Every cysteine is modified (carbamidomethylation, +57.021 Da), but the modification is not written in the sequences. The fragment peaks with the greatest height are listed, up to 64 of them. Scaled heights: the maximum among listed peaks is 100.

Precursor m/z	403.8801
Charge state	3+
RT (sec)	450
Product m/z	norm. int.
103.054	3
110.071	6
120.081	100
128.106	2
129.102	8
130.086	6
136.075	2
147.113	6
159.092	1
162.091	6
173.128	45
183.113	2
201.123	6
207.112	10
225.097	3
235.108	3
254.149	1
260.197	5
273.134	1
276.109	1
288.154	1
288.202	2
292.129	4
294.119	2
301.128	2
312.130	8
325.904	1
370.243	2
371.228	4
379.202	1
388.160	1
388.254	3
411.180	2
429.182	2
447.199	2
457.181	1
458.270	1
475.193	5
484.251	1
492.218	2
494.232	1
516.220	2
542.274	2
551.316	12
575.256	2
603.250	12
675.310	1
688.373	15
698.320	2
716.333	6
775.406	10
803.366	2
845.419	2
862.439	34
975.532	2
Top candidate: FSISSHYQLK
Confidence: secure
Also possible: none found
Modifications: none
Calculated monoisotopic mass: 1208.6190 Da
Mass error: -0.4 ppm
Explained intensity: 85%
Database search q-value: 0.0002
Stretches of unproven order: F1-S2
Identified fragments: 110.071 is immonium H | 120.081 is immonium F | 129.102 is y1-H2O | 130.086 is y1-NH3 | 136.075 is immonium Y | 147.113 is y1 | 173.128 is SI-CO internal | 183.113 is SI-H2O internal | 201.123 is SI internal | 207.112 is a2 | 225.097 is SH internal | 235.108 is b2 | 260.197 is y2 | 273.134 is HY-CO internal | 288.154 is SIS internal | 292.129 is YQ internal | 294.119 is SSH-H2O internal | 301.128 is HY internal | 312.130 is SSH internal | 370.243 is y3-H2O | 371.228 is y3-NH3 | 379.202 is y6-H2O 2+ | 388.160 is SHY internal | 388.254 is y3 | 475.193 is SSHY internal | 516.220 is SHYQ internal | 542.274 is HYQL internal | 551.316 is y4 | 688.373 is y5 | 775.406 is y6 | 845.419 is y7-NH3 | 862.439 is y7 | 975.532 is y8

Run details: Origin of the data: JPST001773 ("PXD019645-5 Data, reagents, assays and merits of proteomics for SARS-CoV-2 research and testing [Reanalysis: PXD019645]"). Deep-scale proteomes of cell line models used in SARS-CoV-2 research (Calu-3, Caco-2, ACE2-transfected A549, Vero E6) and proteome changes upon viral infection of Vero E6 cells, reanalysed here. Digestion protease: trypsin. Acquired on Orbitrap Fusion Lumos.